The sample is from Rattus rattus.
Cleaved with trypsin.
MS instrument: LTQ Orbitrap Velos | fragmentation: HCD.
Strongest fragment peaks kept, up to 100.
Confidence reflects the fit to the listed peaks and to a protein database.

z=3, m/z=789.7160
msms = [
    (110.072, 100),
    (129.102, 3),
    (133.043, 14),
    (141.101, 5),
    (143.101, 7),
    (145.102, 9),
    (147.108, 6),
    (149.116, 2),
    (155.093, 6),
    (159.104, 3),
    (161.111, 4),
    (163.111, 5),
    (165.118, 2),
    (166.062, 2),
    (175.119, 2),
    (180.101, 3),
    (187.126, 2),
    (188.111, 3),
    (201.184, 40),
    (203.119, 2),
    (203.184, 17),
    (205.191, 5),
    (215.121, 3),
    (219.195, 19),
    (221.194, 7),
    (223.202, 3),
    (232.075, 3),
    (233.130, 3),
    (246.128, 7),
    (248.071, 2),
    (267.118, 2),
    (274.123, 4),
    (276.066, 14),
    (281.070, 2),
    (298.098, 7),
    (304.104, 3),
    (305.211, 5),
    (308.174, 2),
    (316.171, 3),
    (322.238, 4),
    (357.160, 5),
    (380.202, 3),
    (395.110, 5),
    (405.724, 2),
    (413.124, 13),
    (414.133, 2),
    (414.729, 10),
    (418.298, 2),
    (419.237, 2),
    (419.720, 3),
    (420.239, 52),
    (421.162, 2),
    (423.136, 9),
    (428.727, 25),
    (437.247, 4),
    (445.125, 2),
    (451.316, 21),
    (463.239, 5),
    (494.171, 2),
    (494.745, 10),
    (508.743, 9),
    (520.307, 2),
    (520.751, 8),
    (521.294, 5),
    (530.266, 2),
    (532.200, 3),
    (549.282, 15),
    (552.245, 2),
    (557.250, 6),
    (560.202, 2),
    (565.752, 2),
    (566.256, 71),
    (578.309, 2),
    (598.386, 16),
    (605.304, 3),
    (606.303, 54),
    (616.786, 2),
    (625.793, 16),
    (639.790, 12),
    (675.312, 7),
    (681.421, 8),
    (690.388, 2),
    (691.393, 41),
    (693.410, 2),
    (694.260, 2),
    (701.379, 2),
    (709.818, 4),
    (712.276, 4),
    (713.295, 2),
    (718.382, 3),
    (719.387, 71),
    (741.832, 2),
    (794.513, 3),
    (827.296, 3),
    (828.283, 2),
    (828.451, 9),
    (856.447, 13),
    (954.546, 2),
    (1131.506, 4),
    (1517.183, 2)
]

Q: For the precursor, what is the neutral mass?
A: In daltons, 2366.126, from (m/z − 1.00728) × 3.

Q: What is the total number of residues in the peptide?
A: 14 residues in total.

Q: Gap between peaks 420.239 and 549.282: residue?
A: Spacing 129.043 -> glutamate (E), residue mass 129.043.

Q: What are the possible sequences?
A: (itraq8)-DEGLHC(cam)DFAC(cam)LM(ox)FK(itraq8) (firm)

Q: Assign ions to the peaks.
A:
- y1, 451.316
- y2, 598.386
- b1, 420.239
- b2, 549.282
- b3, 606.303
- b4, 719.387
- b5, 856.447
- b5²⁺, 428.727
- b6²⁺, 508.743
- b7, 1131.506
- b7²⁺, 566.256
- b8²⁺, 639.790
- b9²⁺, 675.312
- y3-CH4SO, 681.421
- y4-CH4SO, 794.513
- y5-CH4SO, 954.546
- b4-H2O, 701.379
- b5-H2O²⁺, 419.720
- b7-H2O²⁺, 557.250
- a3, 578.309
- a4, 691.393
- a5, 828.451
- int AC(cam), 232.075
- int C(cam)L-CO, 246.128
- int C(cam)D-CO, 248.071
- int C(cam)L, 274.123
- int C(cam)D, 276.066
- int HC(cam), 298.098
- int GLH, 308.174
- int HC(cam)D, 413.124
- int C(cam)LM(ox), 421.162
- int C(cam)DF, 423.136
- int C(cam)DFA, 494.171
- Imm-H, 110.072
- Imm-C(cam), 133.043
- intact tag, 305.211
- int HC(cam)D M+1, 414.133

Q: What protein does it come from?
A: Ribonucleoside-diphosphate reductase subunit M2 (Rrm2, Q4KLN6, Rattus norvegicus), residues 266 to 279; number of other genes with the same peptide: 1.

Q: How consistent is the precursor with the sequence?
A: We calculate m/z 789.7179, so the error is -2.4 ppm.

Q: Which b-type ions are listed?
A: b1, b2, b3, b4, b5, b6, b7, b8 and b9.

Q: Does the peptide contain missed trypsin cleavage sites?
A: No missed cleavages.